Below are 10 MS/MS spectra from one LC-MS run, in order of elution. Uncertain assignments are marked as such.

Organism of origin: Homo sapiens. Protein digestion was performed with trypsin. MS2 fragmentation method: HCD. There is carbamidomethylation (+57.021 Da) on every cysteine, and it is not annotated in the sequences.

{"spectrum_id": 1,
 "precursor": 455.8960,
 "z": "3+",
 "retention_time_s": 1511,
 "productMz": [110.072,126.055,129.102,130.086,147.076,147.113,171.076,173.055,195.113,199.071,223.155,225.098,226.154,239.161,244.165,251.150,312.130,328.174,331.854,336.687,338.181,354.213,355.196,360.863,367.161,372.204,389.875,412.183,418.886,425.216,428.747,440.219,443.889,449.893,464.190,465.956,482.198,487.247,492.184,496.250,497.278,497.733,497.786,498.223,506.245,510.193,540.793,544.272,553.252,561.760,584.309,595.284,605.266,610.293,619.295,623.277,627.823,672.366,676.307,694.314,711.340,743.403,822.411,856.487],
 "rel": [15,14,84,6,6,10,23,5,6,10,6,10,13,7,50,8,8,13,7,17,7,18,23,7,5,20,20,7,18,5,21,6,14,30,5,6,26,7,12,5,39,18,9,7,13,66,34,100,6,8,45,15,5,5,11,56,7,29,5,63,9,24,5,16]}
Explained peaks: 147.11 (y1), 244.17 (y2), 487.25 (y4), 544.27 (y5), 672.37 (y6), 336.69 (y6^2+), 743.40 (y7), 372.20 (y7^2+), 856.49 (y8), 428.75 (y8^2+), 497.28 (y9^2+), 540.79 (y10^2+), 360.86 (y10^3+), 584.31 (y11^2+), 389.88 (y11^3+), 627.82 (y12^2+), 418.89 (y12^3+), 199.07 (b2), 510.19 (b5), 623.28 (b6), 694.31 (b7), 822.41 (b8), 440.22 (b9^2+), 497.73 (b10^2+), 561.76 (b11^2+), 610.29 (b12^2+), 129.10 (y1-18), 130.09 (y1-17), 226.15 (y2-18), 354.21 (y3-18), 355.20 (y3-17), 328.17 (y6-17^2+), 492.18 (b5-18), 605.27 (b6-18), 676.31 (b7-18), 553.25 (b11-17^2+), 171.08 (a2), 482.20 (a5), 595.28 (a6), 449.89 (precursor-18^3+), 173.06 (GD internal), 223.16 (HL-28 internal), 225.10 (SH internal), 251.15 (HL internal), 312.13 (SSH internal), 338.18 (SHL internal), 425.22 (SSHL internal), 110.07 (immonium H)
Assignment: [-17.0265]-QSSSHLAKGDQPK
Chance of being right: 99%
Also possible: nothing close
Modified residues: cyclisation to pyroglutamate on the N-terminus
Chemical formula: C57H92N18O21
Error: -1.7 ppm

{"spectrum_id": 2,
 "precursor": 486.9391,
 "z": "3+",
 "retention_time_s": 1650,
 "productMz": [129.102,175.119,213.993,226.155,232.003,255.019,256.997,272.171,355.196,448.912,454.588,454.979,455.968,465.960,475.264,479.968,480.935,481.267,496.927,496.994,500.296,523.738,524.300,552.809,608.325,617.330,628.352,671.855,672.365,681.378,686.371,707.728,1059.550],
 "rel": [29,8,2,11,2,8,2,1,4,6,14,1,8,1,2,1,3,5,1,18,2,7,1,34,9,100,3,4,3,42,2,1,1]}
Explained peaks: 175.12 (y1), 524.30 (y9^2+), 552.81 (y10^2+), 617.33 (y11^2+), 681.38 (y12^2+), 454.59 (y12^3+), 226.16 (b2), 355.20 (b3), 500.30 (y4-17), 628.35 (y5-17), 608.33 (y11-18^2+), 480.94 (precursor-18^3+), 481.27 (precursor-17^3+)
Assignment: PKEGTSTLQSVRR
Chance of being right: 90%
Also possible: nothing close
Modified residues: none
Chemical formula: C60H107N21O21
Error: +0.3 ppm

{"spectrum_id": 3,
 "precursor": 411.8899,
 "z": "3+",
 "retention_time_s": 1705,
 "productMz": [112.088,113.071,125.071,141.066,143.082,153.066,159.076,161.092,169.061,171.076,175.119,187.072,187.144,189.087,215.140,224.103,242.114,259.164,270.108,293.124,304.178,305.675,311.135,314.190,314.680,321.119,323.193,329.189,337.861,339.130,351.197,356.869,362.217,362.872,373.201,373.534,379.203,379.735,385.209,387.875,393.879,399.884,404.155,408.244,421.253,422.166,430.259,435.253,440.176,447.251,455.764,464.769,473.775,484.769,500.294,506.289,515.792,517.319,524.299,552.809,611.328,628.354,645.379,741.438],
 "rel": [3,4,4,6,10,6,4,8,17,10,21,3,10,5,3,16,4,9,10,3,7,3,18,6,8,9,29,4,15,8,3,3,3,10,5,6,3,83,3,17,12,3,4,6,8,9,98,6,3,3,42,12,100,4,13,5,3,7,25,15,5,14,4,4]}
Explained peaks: 175.12 (y1), 517.32 (y4), 259.16 (y4^2+), 645.38 (y5), 323.19 (y5^2+), 379.74 (y6^2+), 430.26 (y7^2+), 473.78 (y8^2+), 524.30 (y9^2+), 552.81 (y10^2+), 187.07 (b2), 314.19 (y2-17), 500.29 (y4-17), 628.35 (y5-17), 314.68 (y5-17^2+), 741.44 (y6-17), 421.25 (y7-18^2+), 464.77 (y8-18^2+), 169.06 (b2-18), 270.11 (b3-18), 159.08 (a2), 161.09 (TS-28 internal), 171.08 (TS-18 internal), 187.14 (TL-28 internal), 189.09 (TS internal), 215.14 (TL internal), 112.09 (immonium R-17)
Assignment: EGTSTLQSVRR
Chance of being right: 99%
Also possible: nothing close
Modified residues: none
Chemical formula: C49H88N18O19
Error: +0.5 ppm

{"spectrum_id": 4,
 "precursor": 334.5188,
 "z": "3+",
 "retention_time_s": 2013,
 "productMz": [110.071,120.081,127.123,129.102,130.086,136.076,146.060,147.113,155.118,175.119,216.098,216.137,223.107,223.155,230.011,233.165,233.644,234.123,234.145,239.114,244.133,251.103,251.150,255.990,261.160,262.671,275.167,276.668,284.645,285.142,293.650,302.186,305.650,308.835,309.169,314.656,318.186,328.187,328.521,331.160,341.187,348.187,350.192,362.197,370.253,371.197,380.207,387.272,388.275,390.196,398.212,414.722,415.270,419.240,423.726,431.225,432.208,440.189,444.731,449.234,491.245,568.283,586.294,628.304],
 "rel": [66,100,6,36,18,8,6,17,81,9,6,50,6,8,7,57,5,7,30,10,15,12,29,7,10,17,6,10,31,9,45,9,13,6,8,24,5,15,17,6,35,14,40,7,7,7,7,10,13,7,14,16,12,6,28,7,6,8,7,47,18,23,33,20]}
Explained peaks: 147.11 (y1), 234.15 (y2), 348.19 (y3), 449.23 (y4), 586.29 (y5), 293.65 (y5^2+), 350.19 (y6^2+), 423.73 (y7^2+), 129.10 (y1-18), 130.09 (y1-17), 331.16 (y3-17), 431.23 (y4-18), 432.21 (y4-17), 568.28 (y5-18), 284.65 (y5-18^2+), 341.19 (y6-18^2+), 414.72 (y7-18^2+), 216.10 (TN internal), 223.16 (LH-28 internal), 233.17 (FL-28 internal), 239.11 (HT internal), 251.15 (LH internal), 261.16 (FL internal), 440.19 (HTNS internal), 110.07 (immonium H), 120.08 (immonium F)
Assignment: [+42.0106]-IFLHTNSK
Chance of being right: 99%
Also possible: nothing close
Modified residues: acetylation on the N-terminus
Chemical formula: C46H72N12O13
Error: +0.4 ppm

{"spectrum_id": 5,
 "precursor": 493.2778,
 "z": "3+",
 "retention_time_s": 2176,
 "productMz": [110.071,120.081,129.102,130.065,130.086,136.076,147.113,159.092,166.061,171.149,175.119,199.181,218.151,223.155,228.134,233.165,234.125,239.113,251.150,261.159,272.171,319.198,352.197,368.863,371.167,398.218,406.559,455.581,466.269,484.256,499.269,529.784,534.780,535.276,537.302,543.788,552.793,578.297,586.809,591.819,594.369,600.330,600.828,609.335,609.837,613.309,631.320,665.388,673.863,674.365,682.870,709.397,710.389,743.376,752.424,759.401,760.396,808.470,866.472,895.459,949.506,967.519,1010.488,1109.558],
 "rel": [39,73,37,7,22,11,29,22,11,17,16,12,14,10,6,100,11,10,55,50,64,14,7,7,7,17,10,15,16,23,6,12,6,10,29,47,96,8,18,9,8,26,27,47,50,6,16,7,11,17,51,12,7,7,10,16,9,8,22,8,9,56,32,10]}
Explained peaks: 147.11 (y1), 218.15 (y2), 319.20 (y3), 466.27 (y4), 537.30 (y5), 752.42 (y7), 866.47 (y8), 967.52 (y9), 552.79 (y10^2+), 368.86 (y10^3+), 609.34 (y11^2+), 406.56 (y11^3+), 682.87 (y12^2+), 455.58 (y12^3+), 261.16 (b2), 129.10 (y1-18), 130.09 (y1-17), 949.51 (y9-18), 543.79 (y10-18^2+), 600.33 (y11-18^2+), 600.83 (y11-17^2+), 673.86 (y12-18^2+), 233.17 (a2), 223.16 (LH-28 internal), 239.11 (HT internal), 251.15 (LH internal), 352.20 (LHT internal), 398.22 (FLH internal), 499.27 (FLHT internal), 110.07 (immonium H), 120.08 (immonium F), 609.84 (y11^2+ M+1), 674.37 (y12-18^2+ M+1)
Assignment: IFLHTNSKAFTAK
Chance of being right: 99%
Also possible: nothing close
Modified residues: none
Chemical formula: C69H108N18O18
Error: +1.8 ppm

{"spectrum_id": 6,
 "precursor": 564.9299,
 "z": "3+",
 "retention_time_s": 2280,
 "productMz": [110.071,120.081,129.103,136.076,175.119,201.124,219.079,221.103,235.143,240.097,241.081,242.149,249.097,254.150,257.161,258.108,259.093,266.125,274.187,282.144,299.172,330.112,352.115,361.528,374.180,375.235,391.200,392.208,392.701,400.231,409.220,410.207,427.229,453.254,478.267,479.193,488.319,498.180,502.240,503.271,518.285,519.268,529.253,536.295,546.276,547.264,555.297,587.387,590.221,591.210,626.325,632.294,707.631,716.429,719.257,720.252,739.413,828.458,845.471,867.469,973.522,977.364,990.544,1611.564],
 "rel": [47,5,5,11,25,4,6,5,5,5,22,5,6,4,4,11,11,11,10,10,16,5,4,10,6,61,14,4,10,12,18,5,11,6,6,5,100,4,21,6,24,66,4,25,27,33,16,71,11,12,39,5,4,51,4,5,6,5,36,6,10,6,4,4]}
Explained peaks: 175.12 (y1), 274.19 (y2), 375.24 (y3), 488.32 (y4), 587.39 (y5), 716.43 (y6), 845.47 (y7), 973.52 (y8), 219.08 (b2), 591.21 (b5), 720.25 (b6), 257.16 (y2-17), 478.27 (y8-18^2+), 330.11 (b3-18), 201.12 (TV internal), 240.10 (QE-18 internal), 241.08 (EE-18 internal), 258.11 (QE internal), 259.09 (EE internal)
Assignment: MSEN[+0.9840]QEQEEVITVR
Chance of being right: 60%
Also possible: MSENQ[+0.9840]EQEEVITVR, probability 35%
Same sequence; the site is what is uncertain.

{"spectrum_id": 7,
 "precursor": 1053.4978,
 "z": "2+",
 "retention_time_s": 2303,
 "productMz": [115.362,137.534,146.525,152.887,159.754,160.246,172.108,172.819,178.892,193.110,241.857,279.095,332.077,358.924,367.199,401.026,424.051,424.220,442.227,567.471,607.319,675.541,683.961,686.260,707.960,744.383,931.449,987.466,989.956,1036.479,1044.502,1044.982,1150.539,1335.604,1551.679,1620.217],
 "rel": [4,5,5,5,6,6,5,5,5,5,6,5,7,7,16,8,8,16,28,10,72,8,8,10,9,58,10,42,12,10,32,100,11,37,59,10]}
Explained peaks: 607.32 (y5), 744.38 (y6), 987.47 (y9), 1150.54 (y10), 1335.60 (y12), 1551.68 (y14), 442.23 (b4), 424.22 (b4-18), 172.11 (a2), 1044.50 (precursor-18^2+), 1044.98 (precursor-17^2+)
Assignment: QALEISENAYGADHPYTAR
Chance of being right: 90%
Also possible: nothing close
Modified residues: none
Chemical formula: C91H136N26O32
Error: -0.2 ppm

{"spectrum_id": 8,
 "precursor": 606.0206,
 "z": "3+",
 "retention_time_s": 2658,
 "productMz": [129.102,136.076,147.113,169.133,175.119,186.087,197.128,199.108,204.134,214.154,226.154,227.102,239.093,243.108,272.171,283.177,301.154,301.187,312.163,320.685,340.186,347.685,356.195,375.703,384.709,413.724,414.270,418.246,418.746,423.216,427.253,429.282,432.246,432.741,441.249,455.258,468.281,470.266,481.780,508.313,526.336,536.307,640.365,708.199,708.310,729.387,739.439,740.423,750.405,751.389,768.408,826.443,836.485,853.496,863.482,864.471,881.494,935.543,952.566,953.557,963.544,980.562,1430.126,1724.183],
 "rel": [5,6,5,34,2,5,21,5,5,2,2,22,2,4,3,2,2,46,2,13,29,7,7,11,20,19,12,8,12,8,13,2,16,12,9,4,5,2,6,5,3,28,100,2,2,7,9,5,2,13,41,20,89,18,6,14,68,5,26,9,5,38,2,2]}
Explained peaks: 147.11 (y1), 204.13 (y2), 301.19 (y3), 414.27 (y4), 739.44 (y7), 836.49 (y8), 418.75 (y8^2+), 468.28 (y9^2+), 356.20 (b6^2+), 768.41 (b7), 384.71 (b7^2+), 881.49 (b8), 441.25 (b8^2+), 980.56 (b9), 129.10 (y1-18), 283.18 (y3-18), 312.16 (b5-17^2+), 347.69 (b6-17^2+), 750.41 (b7-18), 751.39 (b7-17), 375.70 (b7-18^2+), 863.48 (b8-18), 864.47 (b8-17), 432.25 (b8-18^2+), 432.74 (b8-17^2+), 963.54 (b9-17), 481.78 (b9-18^2+), 214.15 (a2), 853.50 (a8), 952.57 (a9), 169.13 (VP-28 internal), 186.09 (NA internal), 197.13 (VP internal), 199.11 (PE-28 internal), 227.10 (PE internal), 243.11 (NAG internal), 340.19 (PEL internal), 536.31 (PVPEL internal)
Assignment: QLQRNAGLVPVPELPGK
Chance of being right: 99%
Also possible: nothing close
Modified residues: none
Chemical formula: C81H138N24O23
Error: +1.8 ppm

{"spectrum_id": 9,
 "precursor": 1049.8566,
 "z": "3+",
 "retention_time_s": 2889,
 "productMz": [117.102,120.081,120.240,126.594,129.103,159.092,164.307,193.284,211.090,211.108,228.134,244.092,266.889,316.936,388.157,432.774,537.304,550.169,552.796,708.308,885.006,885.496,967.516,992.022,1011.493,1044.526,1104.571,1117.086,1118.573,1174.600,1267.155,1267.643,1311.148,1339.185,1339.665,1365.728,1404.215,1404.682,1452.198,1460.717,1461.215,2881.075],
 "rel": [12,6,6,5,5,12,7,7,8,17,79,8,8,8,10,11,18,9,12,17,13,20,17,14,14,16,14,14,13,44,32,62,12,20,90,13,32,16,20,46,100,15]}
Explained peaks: 537.30 (y5), 967.52 (y9), 1104.57 (y10), 552.80 (y10^2+), 885.01 (y15^2+), 992.02 (y17^2+), 1117.09 (y19^2+), 1267.16 (y21^2+), 1339.19 (y23^2+), 1460.72 (y25^2+), 228.13 (b2), 129.10 (y1-18), 1452.20 (y25-17^2+), 211.11 (b2-17), 120.08 (immonium F), 159.09 (immonium W), 1461.22 (y25^2+ M+1)
Assignment: VQNEGSWNSYVDYKIFLHTNSKAFTAK
Chance of being right: 90%
Also possible: nothing close
Modified residues: none
Chemical formula: C144H211N37O43
Error: +0.6 ppm

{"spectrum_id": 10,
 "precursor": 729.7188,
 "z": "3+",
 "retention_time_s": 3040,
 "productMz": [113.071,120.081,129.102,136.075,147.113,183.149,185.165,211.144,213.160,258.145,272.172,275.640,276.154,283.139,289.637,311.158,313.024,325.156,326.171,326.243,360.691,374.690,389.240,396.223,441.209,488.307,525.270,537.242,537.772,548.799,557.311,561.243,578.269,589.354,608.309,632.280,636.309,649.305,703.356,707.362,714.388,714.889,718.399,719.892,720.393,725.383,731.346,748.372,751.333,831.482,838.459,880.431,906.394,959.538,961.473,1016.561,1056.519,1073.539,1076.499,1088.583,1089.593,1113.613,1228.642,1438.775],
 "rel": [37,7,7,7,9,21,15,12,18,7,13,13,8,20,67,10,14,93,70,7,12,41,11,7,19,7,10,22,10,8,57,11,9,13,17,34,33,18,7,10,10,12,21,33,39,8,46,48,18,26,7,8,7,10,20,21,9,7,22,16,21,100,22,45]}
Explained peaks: 147.11 (y1), 276.15 (y2), 389.24 (y3), 488.31 (y4), 589.35 (y5), 718.40 (y6), 831.48 (y7), 959.54 (y8), 1016.56 (y9), 1113.61 (y10), 557.31 (y10^2+), 1228.64 (y11), 1438.78 (y13), 719.89 (y13^2+), 129.10 (y1-18), 258.15 (y2-18), 548.80 (y10-17^2+), 561.24 (b6-18), 632.28 (b7-18), 731.35 (b8-18), 1056.52 (b11-18), 283.14 (PGQ internal), 326.17 (PLD internal), 396.22 (PGQL internal), 525.27 (PGQLE internal), 720.39 (y13^2+ M+1)
Assignment: [+42.0106]-AVGGDHAVPLDPGQLETVLEK
Chance of being right: 90%
Also possible: nothing close
Modified residues: acetylation on the N-terminus
Chemical formula: C96H155N25O33
Error: +5.8 ppm